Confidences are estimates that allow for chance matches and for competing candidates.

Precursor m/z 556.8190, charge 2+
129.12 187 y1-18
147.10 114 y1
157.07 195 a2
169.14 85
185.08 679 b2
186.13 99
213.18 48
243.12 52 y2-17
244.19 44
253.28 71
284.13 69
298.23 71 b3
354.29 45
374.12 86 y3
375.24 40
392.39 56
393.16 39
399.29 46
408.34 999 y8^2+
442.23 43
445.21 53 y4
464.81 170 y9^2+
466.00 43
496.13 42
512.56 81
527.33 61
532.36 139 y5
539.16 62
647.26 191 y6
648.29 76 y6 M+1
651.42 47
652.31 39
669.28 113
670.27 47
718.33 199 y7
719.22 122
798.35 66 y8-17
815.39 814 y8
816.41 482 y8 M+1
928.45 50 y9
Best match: LALPADSANIK (prob. 0.99)
Molecular formula: C49H85N13O16
Theoretical neutral mass: 1111.6237 Da
Precursor error: -0.2 ppm
Bonds covered: 8 of 10
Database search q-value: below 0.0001
Neutral mass: 1111.623 Da

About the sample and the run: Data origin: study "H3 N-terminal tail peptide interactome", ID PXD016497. Sample: Xenopus laevis. Recorded for this sample: material: egg extract; extract: biotinylated H3.3 N-terminal tail peptide pull-down, streptavidin beads. enzyme=trypsin. The mass spectrometer used was Orbitrap Fusion, with HCD as the fragmentation method. Fragment tolerance: 0.5 m/z.